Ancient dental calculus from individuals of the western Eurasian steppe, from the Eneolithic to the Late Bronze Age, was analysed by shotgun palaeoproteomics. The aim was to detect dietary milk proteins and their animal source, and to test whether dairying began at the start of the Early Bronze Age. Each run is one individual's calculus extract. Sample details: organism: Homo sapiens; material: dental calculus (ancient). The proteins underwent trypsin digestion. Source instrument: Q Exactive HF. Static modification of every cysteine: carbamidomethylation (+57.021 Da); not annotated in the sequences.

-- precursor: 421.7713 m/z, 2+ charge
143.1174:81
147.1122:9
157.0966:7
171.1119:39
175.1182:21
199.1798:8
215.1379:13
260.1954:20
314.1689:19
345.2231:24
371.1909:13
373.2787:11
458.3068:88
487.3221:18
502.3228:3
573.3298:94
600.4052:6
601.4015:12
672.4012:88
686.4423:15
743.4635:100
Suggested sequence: VGIAEILK 0.99
Modified residues: none; Intensity explained: 29%; Backbone bonds with an ion: 6 of 7; Order not fixed by the main ion series: I3-A4
Marked peaks: y1+ 147.1122; b2+ 157.0966; y2+ 260.1954; internal IAE 314.1689; internal GIAE 371.1909; y3+ 373.2787; y4+ 502.3228; y6+ 686.4423; y7+ 743.4635